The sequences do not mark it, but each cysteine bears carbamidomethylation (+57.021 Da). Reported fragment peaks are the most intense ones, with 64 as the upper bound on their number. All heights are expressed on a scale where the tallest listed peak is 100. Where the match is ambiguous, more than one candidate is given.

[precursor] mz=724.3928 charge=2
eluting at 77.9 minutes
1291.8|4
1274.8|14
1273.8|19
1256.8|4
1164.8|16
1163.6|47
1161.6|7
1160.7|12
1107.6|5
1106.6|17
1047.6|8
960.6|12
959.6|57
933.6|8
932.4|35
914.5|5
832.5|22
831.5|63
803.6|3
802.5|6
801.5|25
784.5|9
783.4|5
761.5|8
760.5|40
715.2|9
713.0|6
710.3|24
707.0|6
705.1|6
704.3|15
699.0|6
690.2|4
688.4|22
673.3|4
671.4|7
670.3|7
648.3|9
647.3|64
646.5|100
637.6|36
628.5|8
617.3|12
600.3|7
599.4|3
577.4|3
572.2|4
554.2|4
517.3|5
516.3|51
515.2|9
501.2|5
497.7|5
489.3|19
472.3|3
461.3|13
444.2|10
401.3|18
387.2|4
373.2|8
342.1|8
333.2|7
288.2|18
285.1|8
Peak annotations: 288.2 y2 +IR, 401.3 y3 +L, 516.3 y4 +D, 760.5 y6 +LM, 831.5 y7 +A, 959.6 y8 +Q, 1106.6 y9 +F, 1163.6 y10 +G, 1291.8 y11 +Q, 646.5 y11++, 285.1 b3 +GVQ, 342.1 b4 +G, 489.3 b5 +F, 617.3 b6 +Q, 688.4 b7 +A, 801.5 b8 +L, 932.4 b9 +M, 1047.6 b10 +D, 1160.7 b11 +L, 1273.8 b12 +I, 472.3 b5-NH3, 599.4 b6-H2O, 600.3 b6-NH3, 670.3 b7-H2O, 783.4 b8-H2O, 784.5 b8-NH3, 914.5 b9-H2O, 461.3 a5, 517.3 y4 isotope, 761.5 y6 isotope, 802.5 b8 isotope, 832.5 y7 isotope, 933.6 b9 isotope, 960.6 y8 isotope, 1107.6 y9 isotope, 1161.6 b11 isotope, 1164.8 y10 isotope, 1274.8 b12 isotope
Peptide: GVQGFQALMDLIR [99%]
Mods: none
Error: +4.0 ppm
Bonds covered: 11 of 12
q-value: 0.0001
Residues whose order the peaks leave open: G1-V2

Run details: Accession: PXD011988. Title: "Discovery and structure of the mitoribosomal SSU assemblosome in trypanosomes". The sample derives from Trypanosoma brucei brucei TREU927. Conditions of this sample: strain: TREU927; material: affinity-purified mitoribosomal small subunit assembly intermediate. Proteins were digested with trypsin. Instrument for these spectra: LTQ Orbitrap Elite. Fragment tolerance: 0.5 m/z.